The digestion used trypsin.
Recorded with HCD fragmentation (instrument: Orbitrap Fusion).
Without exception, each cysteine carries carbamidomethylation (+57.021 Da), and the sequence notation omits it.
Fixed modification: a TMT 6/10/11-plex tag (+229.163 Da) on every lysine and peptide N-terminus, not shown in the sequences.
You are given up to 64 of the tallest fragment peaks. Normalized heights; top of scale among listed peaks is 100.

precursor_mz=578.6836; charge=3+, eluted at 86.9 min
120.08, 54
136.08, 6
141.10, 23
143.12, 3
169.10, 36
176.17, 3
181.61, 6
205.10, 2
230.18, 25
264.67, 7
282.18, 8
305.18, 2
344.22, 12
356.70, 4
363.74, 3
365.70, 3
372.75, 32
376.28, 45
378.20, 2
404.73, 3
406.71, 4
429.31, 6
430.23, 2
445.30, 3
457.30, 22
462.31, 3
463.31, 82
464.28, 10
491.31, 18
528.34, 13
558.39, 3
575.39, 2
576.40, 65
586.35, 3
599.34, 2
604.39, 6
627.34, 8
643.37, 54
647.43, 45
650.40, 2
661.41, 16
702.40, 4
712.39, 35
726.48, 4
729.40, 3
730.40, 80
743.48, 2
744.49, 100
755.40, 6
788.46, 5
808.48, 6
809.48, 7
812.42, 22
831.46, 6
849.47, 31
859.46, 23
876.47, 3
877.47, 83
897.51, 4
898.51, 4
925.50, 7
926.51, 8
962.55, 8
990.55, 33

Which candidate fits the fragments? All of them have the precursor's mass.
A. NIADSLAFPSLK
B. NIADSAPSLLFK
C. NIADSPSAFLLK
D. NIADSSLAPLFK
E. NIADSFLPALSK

(E)

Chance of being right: 99%
Assignments: y1 376.28 | y2 463.31 | y3 576.40 | y4 647.43 | y5 744.49 | y5(2+) 372.75 | b1 344.22 | b2 457.30 | b3 528.34 | b4 643.37 | b5 730.40 | b6 877.47 | b7 990.55 | y2-H2O 445.30 | y3-H2O 558.39 | y5-H2O 726.48 | y5-H2O(2+) 363.74 | b5-H2O 712.39 | b6-H2O 859.46 | a2 429.31 | a5 702.40 | a6 849.47 | a7 962.55 | int. PA-CO 141.10 | int. PA 169.10 | int. LPA 282.18 | imm(F) 120.08